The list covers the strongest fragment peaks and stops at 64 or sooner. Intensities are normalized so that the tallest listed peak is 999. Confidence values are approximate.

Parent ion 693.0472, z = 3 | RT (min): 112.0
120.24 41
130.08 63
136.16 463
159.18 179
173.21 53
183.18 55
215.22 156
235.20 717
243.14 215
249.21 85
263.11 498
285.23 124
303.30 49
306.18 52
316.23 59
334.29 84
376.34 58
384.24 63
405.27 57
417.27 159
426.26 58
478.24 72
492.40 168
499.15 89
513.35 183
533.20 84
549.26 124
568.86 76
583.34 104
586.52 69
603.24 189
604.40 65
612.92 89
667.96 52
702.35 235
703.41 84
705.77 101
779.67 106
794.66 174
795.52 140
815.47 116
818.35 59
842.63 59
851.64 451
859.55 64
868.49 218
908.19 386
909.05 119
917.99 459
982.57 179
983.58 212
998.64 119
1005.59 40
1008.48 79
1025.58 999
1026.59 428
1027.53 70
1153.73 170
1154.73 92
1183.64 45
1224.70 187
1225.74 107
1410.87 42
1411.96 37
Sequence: VYIGSFWAQPLLVADNRK
Probability correct: 0.99
Modified residues: none
Chemical formula: C98H149N25O25
Share of listed intensity explained: 67%
Backbone bonds with an ion: 13 of 17
Source protein: EH domain-containing protein 1 (ehd1b, Q66HW2)
Observed mass: 2076.120 Da
Annotated peaks:
120.24 41 F immonium
130.08 63 y1-NH3
136.16 463 Y immonium
159.18 179 W immonium
173.21 53 unknown
183.18 55 unknown
215.22 156 unknown
235.20 717 a2
243.14 215 unknown
249.21 85 unknown
263.11 498 b2
285.23 124 y2-H2O
303.30 49 y2
306.18 52 unknown
316.23 59 unknown
334.29 84 b6++
376.34 58 b3
384.24 63 unknown
405.27 57 a4
417.27 159 y3
426.26 58 unknown
478.24 72 unknown
492.40 168 unknown
499.15 89 unknown
513.35 183 y9++
533.20 84 unknown
549.26 124 y14+++
568.86 76 unknown
583.34 104 unknown
586.52 69 unknown
603.24 189 y5
604.40 65 y5 iso1
612.92 89 y11++
667.96 52 unknown
702.35 235 y6
703.41 84 y6 iso1
705.77 101 y12++
779.67 106 y13++
794.66 174 unknown
795.52 140 unknown
815.47 116 y7
818.35 59 unknown
842.63 59 y15-H2O++
851.64 451 y15++
859.55 64 unknown
868.49 218 unknown
908.19 386 y16++
909.05 119 unknown
917.99 459 unknown
982.57 179 unknown
983.58 212 unknown
998.64 119 unknown
1005.59 40 unknown
1008.48 79 y9-NH3
1025.58 999 y9
1026.59 428 y9 iso1
1027.53 70 unknown
1153.73 170 y10
1154.73 92 y10 iso1
1183.64 45 unknown
1224.70 187 y11
1225.74 107 y11 iso1
1410.87 42 y12
1411.96 37 y12 iso1

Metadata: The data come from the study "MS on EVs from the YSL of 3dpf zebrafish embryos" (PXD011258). The material is from Danio rerio. Conditions of this sample: material: extracellular vesicles. Enzymatic digestion was performed using trypsin. Fragmentation: HCD; instrument: LTQ Orbitrap. Low-resolution MS/MS; allow 0.5 m/z on fragment masses.